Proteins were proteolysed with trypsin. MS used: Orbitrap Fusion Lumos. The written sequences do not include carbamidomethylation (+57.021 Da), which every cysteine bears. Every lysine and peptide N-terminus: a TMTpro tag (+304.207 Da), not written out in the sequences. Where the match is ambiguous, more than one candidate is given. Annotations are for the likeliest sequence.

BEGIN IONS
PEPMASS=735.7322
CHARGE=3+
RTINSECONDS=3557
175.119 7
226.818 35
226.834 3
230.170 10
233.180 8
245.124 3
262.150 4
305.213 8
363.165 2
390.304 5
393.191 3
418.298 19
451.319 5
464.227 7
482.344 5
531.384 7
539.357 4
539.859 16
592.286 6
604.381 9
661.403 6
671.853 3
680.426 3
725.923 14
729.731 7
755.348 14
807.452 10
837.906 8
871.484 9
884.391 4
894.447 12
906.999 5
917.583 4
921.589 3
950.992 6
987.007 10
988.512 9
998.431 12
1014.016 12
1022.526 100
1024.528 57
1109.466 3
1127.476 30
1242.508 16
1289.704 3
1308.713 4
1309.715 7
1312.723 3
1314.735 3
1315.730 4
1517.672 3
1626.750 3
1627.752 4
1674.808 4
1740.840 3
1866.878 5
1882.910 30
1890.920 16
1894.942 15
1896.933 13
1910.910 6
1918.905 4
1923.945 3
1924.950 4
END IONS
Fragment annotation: y1 175.119, y2 262.150, y3 393.191, y4 464.227, y5 592.286, y6 755.348, y7 884.391, y8 998.431, y9 1127.476, y10 1242.508, y11 1674.808, y11^2 837.906, y12^2 894.447, b1 418.298, b2 531.384, b3^2 482.344, b4^2 539.859, b5^2 604.381, b6^2 661.403, b7^2 725.923, b8^2 807.452, b9^2 871.484, b10^2 906.999, y2-NH3 245.124, y9-H2O 1109.466, a1 390.304, parent-H2O^3 729.731, internal-YQA 363.165, whole tag 305.213
Proposed peptides:
* LLKDENEYQAMSR (prob. 99%)
PTMs: only the fixed ones; Monoisotopic mass: 2204.1756 Da; Intensity explained: 39%; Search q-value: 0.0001